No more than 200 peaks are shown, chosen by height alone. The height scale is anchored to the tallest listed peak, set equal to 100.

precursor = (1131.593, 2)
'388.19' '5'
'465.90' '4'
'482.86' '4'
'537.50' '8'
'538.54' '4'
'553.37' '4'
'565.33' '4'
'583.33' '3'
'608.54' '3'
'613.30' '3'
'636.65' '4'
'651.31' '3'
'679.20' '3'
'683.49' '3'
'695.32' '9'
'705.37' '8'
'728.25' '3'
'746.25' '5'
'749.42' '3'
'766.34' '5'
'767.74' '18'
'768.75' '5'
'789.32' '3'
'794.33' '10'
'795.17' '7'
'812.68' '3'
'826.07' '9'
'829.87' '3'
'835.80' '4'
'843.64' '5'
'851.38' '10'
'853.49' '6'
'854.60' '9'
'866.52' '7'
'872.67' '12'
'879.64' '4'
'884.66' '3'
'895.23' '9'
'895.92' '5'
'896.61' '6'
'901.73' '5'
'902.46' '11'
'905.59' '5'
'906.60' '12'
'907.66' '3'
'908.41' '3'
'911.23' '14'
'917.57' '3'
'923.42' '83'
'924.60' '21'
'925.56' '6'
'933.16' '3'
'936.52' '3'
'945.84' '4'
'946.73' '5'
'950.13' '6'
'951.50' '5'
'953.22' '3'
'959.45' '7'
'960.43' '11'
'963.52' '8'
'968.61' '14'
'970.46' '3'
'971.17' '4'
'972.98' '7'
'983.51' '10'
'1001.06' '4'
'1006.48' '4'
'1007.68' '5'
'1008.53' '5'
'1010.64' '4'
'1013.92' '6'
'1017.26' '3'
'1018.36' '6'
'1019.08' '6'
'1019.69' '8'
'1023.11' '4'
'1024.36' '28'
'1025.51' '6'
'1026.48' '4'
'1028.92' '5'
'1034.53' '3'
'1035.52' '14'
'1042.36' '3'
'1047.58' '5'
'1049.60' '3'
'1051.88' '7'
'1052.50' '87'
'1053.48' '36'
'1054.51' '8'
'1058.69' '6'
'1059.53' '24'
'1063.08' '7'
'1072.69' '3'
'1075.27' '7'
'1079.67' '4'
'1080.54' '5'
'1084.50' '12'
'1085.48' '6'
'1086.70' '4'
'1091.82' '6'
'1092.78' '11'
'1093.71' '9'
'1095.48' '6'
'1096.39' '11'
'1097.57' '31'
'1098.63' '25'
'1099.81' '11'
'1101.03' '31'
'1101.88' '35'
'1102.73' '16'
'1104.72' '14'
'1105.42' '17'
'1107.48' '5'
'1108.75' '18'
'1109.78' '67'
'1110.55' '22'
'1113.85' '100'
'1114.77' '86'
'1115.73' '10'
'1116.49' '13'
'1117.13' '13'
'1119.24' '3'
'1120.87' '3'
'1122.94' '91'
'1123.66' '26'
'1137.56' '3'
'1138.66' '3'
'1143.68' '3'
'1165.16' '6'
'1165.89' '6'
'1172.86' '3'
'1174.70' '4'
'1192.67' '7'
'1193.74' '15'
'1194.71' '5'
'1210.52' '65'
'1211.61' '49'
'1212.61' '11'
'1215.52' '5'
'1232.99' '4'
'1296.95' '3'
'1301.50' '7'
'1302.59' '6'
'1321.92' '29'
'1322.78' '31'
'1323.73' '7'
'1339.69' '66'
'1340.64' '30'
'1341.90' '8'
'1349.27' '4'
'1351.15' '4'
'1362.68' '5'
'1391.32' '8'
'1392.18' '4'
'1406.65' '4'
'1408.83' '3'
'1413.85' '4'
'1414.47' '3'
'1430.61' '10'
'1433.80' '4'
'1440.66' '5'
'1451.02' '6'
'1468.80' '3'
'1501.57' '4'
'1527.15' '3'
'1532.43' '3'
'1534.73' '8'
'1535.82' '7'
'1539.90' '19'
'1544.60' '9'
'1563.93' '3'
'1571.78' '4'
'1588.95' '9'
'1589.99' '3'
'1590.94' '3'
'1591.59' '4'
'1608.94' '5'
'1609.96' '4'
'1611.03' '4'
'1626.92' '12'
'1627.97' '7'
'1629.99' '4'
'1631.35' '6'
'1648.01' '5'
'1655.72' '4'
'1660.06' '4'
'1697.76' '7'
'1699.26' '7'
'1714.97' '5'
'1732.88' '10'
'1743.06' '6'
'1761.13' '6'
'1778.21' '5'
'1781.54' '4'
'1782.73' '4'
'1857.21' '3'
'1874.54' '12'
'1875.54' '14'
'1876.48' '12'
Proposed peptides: no peptide assigned

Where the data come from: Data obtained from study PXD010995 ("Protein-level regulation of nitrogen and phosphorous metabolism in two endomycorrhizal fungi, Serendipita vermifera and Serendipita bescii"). Source species: Serendipita vermifera MAFF 305830. Experimental condition: method: 2D LC-MS/MS, LTQ Orbitrap. The protein sample was treated with trypsin for digestion. Fragment m/z values are accurate only to about 0.5.